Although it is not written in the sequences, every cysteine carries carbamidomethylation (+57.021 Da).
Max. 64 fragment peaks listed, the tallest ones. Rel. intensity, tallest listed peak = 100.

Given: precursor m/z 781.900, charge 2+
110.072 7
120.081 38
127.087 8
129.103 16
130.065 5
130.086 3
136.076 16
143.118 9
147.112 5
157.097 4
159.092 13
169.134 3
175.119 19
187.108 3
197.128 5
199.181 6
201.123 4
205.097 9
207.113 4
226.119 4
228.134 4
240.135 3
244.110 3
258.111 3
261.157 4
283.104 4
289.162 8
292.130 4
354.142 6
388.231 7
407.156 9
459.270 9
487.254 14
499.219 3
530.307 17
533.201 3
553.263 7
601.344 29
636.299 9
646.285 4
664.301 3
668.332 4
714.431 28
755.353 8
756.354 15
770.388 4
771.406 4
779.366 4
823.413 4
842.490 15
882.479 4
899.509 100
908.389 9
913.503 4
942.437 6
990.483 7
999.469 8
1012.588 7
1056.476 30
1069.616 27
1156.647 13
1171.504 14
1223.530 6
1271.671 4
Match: FGSDSGIGQLAAAVNR
Reliability: high
Formula: C66H107N21O23
Calculated mass: 1561.7849 Da
Backbone bonds with an ion: 14 of 15
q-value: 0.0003
From protein: RecBCD enzyme subunit RecD (recD, A0A7H8UDK7)
Protein positions: 360-375
Taxon: Enterobacter cloacae
Precursor neutral mass: 1561.785 Da
Residues whose order the peaks leave open: F1-G2
Fragment matches:
110.072 7 unknown
120.081 38 imm(F)
127.087 8 unknown
129.103 16 unknown
130.065 5 unknown
130.086 3 unknown
136.076 16 unknown
143.118 9 unknown
147.112 5 unknown
157.097 4 unknown
159.092 13 unknown
169.134 3 unknown
175.119 19 y(1)
187.108 3 unknown
197.128 5 unknown
199.181 6 unknown
201.123 4 unknown
205.097 9 b(2)
207.113 4 unknown
226.119 4 unknown
228.134 4 int GIG
240.135 3 unknown
244.110 3 unknown
258.111 3 unknown
261.157 4 unknown
283.104 4 unknown
289.162 8 y(2)
292.130 4 b(3)
354.142 6 unknown
388.231 7 y(3)
407.156 9 b(4)
459.270 9 y(4)
487.254 14 unknown
499.219 3 unknown
530.307 17 y(5)
533.201 3 b(6)-H2O
553.263 7 unknown
601.344 29 y(6)
636.299 9 a(7)
646.285 4 b(7)-H2O
664.301 3 b(7)
668.332 4 unknown
714.431 28 y(7)
755.353 8 unknown
756.354 15 unknown
770.388 4 unknown
771.406 4 unknown
779.366 4 unknown
823.413 4 unknown
842.490 15 y(8)
882.479 4 y(9)-NH3
899.509 100 y(9)
908.389 9 unknown
913.503 4 unknown
942.437 6 unknown
990.483 7 unknown
999.469 8 unknown
1012.588 7 y(10)
1056.476 30 unknown
1069.616 27 y(11)
1156.647 13 y(12)
1171.504 14 unknown
1223.530 6 unknown
1271.671 4 y(13)

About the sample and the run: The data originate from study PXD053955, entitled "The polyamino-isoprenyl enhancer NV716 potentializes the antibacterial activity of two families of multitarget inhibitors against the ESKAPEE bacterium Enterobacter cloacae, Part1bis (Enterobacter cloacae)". The sample under study is from Enterobacter cloacae. Digestion of the proteins employed trypsin. The data come from Q Exactive Plus. Charge deconvolution was applied to those fragments whose charge was readable.